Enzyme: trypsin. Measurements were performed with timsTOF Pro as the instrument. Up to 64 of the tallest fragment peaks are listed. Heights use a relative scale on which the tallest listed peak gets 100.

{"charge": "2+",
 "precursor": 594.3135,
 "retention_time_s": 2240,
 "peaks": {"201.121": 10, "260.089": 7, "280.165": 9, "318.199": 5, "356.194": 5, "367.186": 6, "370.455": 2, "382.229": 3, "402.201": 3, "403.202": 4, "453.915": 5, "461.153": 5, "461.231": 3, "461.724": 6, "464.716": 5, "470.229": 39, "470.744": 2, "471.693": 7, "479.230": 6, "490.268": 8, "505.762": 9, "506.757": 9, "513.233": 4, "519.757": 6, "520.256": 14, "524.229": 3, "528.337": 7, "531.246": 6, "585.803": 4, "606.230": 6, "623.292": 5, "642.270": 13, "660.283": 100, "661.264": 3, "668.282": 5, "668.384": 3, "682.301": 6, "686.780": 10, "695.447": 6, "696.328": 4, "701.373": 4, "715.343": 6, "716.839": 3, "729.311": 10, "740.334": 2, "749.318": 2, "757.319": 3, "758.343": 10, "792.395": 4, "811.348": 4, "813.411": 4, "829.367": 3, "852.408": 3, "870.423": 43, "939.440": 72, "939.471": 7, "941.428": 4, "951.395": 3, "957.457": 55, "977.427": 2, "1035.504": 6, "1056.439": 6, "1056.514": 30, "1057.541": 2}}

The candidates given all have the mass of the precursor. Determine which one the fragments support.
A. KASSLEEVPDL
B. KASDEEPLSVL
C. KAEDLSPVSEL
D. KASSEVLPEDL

B.

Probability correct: 0.99
Fragment ions: 318.199 y3, 528.337 y5, 402.201 b4, 531.246 b5, 660.283 b6, 870.423 b8, 957.457 b9, 479.230 b9^2, 1056.514 b10, 513.233 b5-H2O, 642.270 b6-H2O, 852.408 b8-H2O, 939.440 b9-H2O, 470.229 b9-H2O^2, 519.757 b10-H2O^2, 520.256 b10-NH3^2, 585.803 precursor-NH3^2, 461.153 internal SDEE